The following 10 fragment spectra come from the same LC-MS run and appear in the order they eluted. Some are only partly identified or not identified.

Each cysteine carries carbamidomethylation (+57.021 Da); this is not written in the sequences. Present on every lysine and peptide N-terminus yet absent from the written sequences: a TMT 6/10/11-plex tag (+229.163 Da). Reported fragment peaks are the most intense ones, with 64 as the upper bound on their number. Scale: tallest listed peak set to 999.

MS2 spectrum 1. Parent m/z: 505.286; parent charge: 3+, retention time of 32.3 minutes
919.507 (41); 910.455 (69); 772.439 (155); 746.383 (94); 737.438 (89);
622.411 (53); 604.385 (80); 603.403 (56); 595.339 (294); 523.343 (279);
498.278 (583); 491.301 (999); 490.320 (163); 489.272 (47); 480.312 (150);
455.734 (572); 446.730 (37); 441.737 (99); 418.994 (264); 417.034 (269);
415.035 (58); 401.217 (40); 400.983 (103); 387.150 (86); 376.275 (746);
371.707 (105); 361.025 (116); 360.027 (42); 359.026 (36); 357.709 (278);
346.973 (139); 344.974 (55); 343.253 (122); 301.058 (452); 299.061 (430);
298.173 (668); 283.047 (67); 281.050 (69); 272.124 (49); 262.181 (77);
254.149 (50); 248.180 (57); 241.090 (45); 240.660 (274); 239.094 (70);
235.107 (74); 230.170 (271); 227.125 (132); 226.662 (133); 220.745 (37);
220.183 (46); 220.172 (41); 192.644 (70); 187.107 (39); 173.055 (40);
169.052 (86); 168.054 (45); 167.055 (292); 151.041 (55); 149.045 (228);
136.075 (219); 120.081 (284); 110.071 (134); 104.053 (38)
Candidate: IHDFE[Dehydrated]GIDK - probable
Modified residues: dehydration on E5; Observed mass: 1512.836 Da
Fragment ions:
491.301 y2
376.275 y1
298.173 b3++
455.734 b6++
595.339 b3
120.081 immonium F
240.660 b2++
230.170 whole tag
772.439 y5
480.312 b2
110.071 immonium H
343.253 b1
371.707 b4++
604.385 y3
910.455 b6
919.507 y6
446.730 b6-H2O++

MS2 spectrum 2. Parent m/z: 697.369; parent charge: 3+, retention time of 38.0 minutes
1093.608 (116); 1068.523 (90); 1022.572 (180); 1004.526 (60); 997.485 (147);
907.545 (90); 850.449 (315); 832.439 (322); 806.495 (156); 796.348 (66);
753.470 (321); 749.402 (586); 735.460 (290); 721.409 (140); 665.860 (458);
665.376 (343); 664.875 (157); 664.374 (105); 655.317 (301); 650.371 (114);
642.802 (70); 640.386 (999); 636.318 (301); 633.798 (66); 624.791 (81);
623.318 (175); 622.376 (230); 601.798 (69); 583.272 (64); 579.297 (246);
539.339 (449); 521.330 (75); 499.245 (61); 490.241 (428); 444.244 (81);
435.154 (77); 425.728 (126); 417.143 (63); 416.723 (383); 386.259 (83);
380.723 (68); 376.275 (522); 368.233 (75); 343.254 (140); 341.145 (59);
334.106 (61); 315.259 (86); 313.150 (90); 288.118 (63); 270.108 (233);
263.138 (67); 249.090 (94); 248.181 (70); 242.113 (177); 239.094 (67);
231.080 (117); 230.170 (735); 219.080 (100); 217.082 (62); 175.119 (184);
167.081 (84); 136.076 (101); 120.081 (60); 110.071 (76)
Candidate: unknown
Observed mass: 2089.085 Da

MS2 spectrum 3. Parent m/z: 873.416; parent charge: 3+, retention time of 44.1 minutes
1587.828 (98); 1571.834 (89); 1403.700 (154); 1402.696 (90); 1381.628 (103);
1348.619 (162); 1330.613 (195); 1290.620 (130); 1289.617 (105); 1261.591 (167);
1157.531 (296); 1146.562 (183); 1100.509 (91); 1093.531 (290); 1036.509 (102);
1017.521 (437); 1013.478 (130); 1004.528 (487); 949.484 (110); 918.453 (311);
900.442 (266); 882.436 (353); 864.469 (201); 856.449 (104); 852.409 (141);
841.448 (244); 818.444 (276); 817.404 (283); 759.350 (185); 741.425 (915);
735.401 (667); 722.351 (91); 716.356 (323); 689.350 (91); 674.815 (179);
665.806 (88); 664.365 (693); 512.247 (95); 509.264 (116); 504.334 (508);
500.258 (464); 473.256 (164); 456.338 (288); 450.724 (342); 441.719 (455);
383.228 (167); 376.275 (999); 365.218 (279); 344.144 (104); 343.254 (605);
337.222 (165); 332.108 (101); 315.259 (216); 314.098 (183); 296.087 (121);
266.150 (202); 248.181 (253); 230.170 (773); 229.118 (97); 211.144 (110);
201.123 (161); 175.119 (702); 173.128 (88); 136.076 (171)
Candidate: QN[Deamidated]GWTTVEDSLGSMM[Oxidation]ACQK - probable; else Q[Deamidated]NGWTTVEDSLGSMM[Oxidation]ACQK - outside chance
Localization is not certain.
Modified residues: deamidation on N2 and oxidation on M15; Observed mass: 2617.226 Da
Fragment ions, taking the likeliest candidate:
376.275 y1
230.170 whole tag
664.365 y3
735.401 y4
504.334 y2
441.719 y5++
1017.521 b7
882.436 y5
716.356 b4
918.453 b6
1157.531 y8
1093.531 y8-CH4SO
817.404 b5
818.444 y5-CH4SO
900.442 b6-H2O
1330.613 b10-H2O
314.098 int EDS-H2O
1146.562 b8
1261.591 b9
473.256 b2
1348.619 b10
1013.478 y6
949.484 y6-CH4SO
344.144 int VED
1036.509 y7-CH4SO
332.108 int EDS
1100.509 y7

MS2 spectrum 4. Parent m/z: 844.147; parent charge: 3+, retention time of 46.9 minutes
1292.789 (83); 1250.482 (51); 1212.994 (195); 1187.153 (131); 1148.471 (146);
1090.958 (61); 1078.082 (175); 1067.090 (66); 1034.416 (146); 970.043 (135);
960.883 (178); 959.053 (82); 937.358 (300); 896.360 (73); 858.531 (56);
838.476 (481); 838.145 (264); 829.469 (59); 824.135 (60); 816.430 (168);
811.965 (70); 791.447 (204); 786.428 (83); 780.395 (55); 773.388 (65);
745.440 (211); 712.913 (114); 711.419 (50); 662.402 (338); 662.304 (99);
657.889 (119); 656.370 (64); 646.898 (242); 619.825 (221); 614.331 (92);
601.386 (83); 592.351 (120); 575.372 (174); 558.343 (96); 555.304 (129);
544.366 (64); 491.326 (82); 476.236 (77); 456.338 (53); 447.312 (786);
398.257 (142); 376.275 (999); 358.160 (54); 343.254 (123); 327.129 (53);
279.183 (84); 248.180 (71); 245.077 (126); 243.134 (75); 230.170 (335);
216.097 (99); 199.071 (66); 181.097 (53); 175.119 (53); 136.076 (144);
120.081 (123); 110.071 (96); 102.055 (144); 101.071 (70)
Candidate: IINVVGRPVDELGPIDTDK with a sodium ion in place of a proton (+21.982 Da); the site is not settled - uncertain
Observed mass: 2529.419 Da
Fragment ions:
376.275 y1
838.476 p-NH3+++
230.170 whole tag
838.145 p-H2O+++
646.898 b10++
619.825 y9++
1078.082 b18++
102.055 immonium E
970.043 b16++
555.304 y8++
343.254 b1
592.351 y3
1292.789 b10
491.326 b7++
358.160 int DEL
456.338 b2
711.419 b11++

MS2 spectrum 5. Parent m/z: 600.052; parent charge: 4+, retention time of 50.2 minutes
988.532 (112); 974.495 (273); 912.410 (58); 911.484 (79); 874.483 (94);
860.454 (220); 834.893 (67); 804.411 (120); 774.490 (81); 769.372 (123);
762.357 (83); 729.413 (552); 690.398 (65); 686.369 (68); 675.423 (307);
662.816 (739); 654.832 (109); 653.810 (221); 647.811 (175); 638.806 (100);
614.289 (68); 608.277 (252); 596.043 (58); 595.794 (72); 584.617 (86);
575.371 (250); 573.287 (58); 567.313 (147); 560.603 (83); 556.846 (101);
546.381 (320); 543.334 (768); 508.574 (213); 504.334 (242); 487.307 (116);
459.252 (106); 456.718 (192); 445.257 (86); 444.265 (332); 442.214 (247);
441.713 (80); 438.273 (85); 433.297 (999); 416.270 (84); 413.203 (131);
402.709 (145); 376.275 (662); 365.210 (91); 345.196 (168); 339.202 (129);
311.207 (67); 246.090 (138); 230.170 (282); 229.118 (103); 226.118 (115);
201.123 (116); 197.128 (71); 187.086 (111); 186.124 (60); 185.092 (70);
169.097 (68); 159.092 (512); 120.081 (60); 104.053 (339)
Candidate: DVVWMNVPSIDPSDAQK + a calcium ion in place of two protons (+37.947 Da) (site open) - probable
Observed mass: 2396.179 Da
Fragment ions:
543.334 b3
662.816 y10++
376.275 y1
729.413 b4
159.092 immonium W
104.053 immonium M
444.265 b2
230.170 whole tag
974.495 b6
575.371 y3
442.214 int MNVP
504.334 y2
653.810 y10-H2O++
860.454 b5
345.196 b1
246.090 int MN
769.372 y12++
487.307 y2-NH3
201.123 int SI
874.483 y6
416.270 a2
595.794 p-NH3++++
197.128 int VP
185.092 int PS
614.289 y9++
834.893 y13++
690.398 y4
596.043 p-NH3++++ iso1

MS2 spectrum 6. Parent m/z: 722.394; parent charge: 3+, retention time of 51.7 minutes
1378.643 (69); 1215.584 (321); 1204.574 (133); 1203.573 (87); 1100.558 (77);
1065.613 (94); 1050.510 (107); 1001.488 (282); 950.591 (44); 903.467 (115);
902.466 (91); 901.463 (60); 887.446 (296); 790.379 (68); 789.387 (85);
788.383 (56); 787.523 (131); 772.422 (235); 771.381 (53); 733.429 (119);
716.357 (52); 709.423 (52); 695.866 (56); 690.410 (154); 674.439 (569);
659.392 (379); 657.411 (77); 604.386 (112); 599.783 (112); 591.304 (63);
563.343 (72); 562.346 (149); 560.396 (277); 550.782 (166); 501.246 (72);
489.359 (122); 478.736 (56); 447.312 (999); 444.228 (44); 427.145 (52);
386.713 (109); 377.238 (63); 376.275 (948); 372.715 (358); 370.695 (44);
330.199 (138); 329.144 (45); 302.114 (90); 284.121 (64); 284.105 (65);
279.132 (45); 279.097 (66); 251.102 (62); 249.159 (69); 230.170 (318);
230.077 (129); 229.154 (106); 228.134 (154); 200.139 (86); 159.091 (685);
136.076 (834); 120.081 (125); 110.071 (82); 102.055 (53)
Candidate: FGAD[Dehydrated]GLDNVDYINLAK - favoured
Observed mass: 2164.160 Da
Fragment ions:
447.312 y2
376.275 y1
136.076 immonium Y
674.439 y4
1215.584 b10
230.170 whole tag
887.446 b7
1001.488 b8
560.396 y3
772.422 b6
228.134 int IN
787.523 y5
230.077 int DN
120.081 immonium F
1065.613 y7
200.139 int IN-CO
1100.558 b9
657.411 y4-NH3
1378.643 b11
279.097 int DY
377.238 b1
251.102 int DY-CO
329.144 int DNV
950.591 y6

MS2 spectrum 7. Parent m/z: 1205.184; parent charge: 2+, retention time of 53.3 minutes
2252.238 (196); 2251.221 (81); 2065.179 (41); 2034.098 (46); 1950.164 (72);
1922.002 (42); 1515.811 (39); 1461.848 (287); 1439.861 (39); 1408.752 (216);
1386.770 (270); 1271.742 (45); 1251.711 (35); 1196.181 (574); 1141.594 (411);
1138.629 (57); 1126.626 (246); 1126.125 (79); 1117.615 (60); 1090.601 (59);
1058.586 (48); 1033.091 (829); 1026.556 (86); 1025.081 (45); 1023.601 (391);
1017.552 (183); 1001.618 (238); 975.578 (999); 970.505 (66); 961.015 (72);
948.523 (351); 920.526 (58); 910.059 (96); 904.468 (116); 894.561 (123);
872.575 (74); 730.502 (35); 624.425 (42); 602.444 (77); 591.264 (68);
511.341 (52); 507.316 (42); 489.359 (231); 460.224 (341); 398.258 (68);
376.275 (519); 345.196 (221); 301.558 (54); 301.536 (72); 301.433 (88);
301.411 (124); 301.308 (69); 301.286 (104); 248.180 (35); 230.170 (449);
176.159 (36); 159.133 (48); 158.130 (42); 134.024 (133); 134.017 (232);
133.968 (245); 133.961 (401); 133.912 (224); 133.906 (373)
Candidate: DDMKPILDEAAQIIK and a sodium ion in place of a proton (+21.982 Da), position not fixed by the fragments - probable
Observed mass: 2408.353 Da
Fragment ions:
975.578 y13++
1033.091 y14++
1196.181 p-H2O++
376.275 y1
230.170 whole tag
1023.601 y7
948.523 b4
460.224 b2
1461.848 y11
1386.770 b8
489.359 y2
345.196 b1
1017.552 b14++
904.468 b12++
910.059 y12++
602.444 y3
872.575 y6
961.015 b13++
1950.164 y13
591.264 b3
920.526 a4
1138.629 y8
2034.098 b14
1271.742 b7
2065.179 y14
1251.711 y9
730.502 y4

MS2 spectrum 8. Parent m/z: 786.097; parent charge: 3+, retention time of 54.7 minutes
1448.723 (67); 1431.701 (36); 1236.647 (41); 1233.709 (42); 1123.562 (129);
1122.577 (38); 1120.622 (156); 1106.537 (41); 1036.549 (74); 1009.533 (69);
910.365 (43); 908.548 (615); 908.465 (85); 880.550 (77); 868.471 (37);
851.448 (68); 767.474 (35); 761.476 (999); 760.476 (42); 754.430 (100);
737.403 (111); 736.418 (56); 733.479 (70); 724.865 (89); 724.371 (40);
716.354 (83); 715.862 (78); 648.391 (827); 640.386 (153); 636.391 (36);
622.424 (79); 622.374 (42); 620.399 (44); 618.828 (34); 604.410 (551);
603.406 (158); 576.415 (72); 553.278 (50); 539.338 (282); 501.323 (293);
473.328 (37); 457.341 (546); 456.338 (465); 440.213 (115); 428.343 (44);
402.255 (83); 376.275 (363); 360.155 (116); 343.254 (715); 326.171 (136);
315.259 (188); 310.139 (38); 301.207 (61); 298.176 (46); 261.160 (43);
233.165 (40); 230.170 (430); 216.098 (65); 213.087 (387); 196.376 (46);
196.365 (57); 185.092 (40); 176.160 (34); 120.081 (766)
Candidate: unknown
Observed mass: 2355.269 Da

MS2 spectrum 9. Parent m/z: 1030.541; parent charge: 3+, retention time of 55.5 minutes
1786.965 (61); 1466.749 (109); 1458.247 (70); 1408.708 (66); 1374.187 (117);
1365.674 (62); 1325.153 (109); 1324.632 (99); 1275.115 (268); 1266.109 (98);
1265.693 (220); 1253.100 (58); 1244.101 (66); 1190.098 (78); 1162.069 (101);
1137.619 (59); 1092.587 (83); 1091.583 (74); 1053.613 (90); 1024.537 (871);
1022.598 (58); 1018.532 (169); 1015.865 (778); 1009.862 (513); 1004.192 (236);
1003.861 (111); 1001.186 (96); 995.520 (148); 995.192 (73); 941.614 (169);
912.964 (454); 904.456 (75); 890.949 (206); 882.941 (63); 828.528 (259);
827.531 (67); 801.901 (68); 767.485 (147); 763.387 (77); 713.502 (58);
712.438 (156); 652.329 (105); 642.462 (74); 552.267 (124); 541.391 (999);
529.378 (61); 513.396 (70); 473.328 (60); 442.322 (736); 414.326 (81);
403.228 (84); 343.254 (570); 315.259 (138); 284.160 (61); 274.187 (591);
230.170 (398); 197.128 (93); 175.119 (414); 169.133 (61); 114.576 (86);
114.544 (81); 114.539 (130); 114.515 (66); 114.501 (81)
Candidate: LVVPEGTQPDGLEYGLNTVQPLVEVR and a calcium ion in place of two protons (+37.947 Da), position not fixed by the fragments - uncertain
Observed mass: 3088.601 Da
Fragment ions:
541.391 b3
1024.537 p-H2O+++
442.322 b2
274.187 y2
343.254 b1
912.964 y16++
175.119 y1
230.170 whole tag
1275.115 y23++
1265.693 b10
712.438 y6
767.485 b5
315.259 a1
1374.187 y25++
1162.069 y21++
1266.109 y23-H2O++
197.128 int VP
1053.613 b8
403.228 y3
414.326 a2
904.456 y16-NH3++
513.396 a3
1365.674 y25-NH3++
169.133 int VP-CO
1137.619 y10-NH3
1022.598 y9-H2O

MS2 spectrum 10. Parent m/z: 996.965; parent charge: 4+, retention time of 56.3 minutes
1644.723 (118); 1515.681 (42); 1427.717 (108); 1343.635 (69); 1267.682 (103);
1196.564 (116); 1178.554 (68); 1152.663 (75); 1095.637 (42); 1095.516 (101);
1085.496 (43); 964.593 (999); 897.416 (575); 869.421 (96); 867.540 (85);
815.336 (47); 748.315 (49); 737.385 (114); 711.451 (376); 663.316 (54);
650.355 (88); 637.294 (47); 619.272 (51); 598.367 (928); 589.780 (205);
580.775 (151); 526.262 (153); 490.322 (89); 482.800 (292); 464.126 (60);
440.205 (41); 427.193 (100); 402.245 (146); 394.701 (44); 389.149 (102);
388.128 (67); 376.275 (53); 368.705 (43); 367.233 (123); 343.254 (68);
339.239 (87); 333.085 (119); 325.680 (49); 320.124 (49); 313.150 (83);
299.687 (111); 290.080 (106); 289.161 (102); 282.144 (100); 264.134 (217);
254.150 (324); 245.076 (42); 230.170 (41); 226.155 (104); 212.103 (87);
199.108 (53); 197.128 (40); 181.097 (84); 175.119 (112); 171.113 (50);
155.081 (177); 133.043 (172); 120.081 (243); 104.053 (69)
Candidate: LFCSCPTTFGDEPNTNVCEVCN[Deamidated]GMPGVLPVLNR - probable
Modified residues: deamidation on N22; Observed mass: 3983.831 Da
Fragment ions:
964.593 y9
598.367 y5
897.416 b5
711.451 y6
254.150 int PGV
482.800 y9++
120.081 immonium F
155.081 int PG
133.043 immonium C(cam)
526.262 int PNTNV
402.245 y3
367.233 int PGVL
333.085 int CN[Deamidated]G
1644.723 b12
1196.564 b8
737.385 b4
175.119 y1
299.687 y5++
1427.717 y13
290.080 int CE
1267.682 y12
389.149 int VCE
289.161 y2
1095.516 b7
427.193 int PNTN
869.421 a5
490.322 b2
650.355 b3
212.103 int PN
867.540 y8
181.097 int PT-H2O
313.150 int PNT
1152.663 y11
1343.635 b9
104.053 immonium M
343.254 b1
1178.554 b8-H2O
464.126 int CN[Deamidated]GM
199.108 int PT
619.272 int PTTFGD
171.113 int PT-CO
320.124 int FGD
1515.681 b11
245.076 int DE
1095.637 y10
230.170 whole tag
197.128 int PV

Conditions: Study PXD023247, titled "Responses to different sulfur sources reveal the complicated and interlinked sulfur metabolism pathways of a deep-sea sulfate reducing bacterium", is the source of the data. organism=Oceanidesulfovibrio marinus. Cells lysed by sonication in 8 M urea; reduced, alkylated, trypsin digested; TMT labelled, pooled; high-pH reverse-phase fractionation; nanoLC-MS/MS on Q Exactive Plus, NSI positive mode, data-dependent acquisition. Conditions of this sample: run type: fraction series; strain: CS1; material: cells. The digest was prepared with trypsin. Data were collected with HCD fragmentation on Q Exactive Plus.